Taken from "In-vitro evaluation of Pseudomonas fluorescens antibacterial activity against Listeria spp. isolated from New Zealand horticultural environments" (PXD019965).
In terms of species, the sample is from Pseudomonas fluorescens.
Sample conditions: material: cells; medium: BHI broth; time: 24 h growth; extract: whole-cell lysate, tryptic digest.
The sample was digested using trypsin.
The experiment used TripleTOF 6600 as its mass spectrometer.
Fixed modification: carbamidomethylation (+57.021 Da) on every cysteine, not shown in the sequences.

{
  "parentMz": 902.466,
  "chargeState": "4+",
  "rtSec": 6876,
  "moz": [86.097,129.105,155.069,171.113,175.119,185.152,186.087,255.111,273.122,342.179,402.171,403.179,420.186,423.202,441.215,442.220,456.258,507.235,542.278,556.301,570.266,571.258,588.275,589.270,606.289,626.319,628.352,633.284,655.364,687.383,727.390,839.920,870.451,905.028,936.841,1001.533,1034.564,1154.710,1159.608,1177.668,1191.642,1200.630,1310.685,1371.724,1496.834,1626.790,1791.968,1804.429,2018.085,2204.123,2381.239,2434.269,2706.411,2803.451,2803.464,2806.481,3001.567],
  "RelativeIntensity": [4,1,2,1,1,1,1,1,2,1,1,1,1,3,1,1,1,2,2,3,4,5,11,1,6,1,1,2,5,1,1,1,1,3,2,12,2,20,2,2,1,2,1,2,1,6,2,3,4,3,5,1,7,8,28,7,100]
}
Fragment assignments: 86.10 Imm-L/I; 175.12 y(1); 186.09 b(2); 255.11 b(3)-H2O; 273.12 b(3); 420.19 b(4); 588.28 b(6)-H2O; 606.29 b(6); 870.45 y(24)+++; 1310.69 y(11); 1626.79 y(15); 2381.24 y(22); 2706.41 y(25); 2803.46 y(26); 3001.57 y(28)
Match: ANSFSVPTPPLDTLKAILDGSGDREISTTMAFVR
Match probability: 0.90
Alternative assignments: none
Formula: C158H256N42O52S | Calculated mass: 3605.8399 Da | Explained intensity: 60% | Backbone bonds with an ion: 11 of 33 | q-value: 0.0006 | Measured neutral mass: 3605.835 Da